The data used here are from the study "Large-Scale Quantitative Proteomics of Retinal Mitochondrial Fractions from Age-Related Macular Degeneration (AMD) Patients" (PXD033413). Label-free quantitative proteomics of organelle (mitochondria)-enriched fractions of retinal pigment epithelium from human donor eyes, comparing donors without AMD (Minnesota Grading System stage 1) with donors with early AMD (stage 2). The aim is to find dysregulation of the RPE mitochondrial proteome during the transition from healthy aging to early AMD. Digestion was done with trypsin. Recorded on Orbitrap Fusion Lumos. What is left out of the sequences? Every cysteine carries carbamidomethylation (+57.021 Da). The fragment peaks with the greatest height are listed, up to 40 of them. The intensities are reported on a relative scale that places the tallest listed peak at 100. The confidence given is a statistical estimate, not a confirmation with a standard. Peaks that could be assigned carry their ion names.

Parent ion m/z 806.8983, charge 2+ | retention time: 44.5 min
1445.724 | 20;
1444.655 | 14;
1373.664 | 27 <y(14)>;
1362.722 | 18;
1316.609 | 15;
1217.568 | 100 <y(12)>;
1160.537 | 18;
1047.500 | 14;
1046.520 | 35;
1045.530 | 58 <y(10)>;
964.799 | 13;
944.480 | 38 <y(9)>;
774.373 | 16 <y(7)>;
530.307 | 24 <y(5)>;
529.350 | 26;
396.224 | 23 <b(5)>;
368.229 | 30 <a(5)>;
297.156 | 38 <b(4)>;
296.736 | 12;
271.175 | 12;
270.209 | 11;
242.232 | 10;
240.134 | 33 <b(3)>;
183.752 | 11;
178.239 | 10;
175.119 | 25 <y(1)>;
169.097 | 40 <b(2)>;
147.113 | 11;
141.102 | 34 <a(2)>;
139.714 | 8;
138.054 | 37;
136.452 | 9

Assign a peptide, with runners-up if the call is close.
PAAGVGDTGIEDANAVR
Confidence: 99%
Other contenders: none close

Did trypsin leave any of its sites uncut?
It has none.

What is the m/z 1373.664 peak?
That's y(14) at m/z 1373.664, in other words the last 14 residues (GVGDTGIEDANAVR), charge 1+.

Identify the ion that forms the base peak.
For m/z 1217.568, the assignment is y(12): the last 12 residues (GDTGIEDANAVR), charge 1+.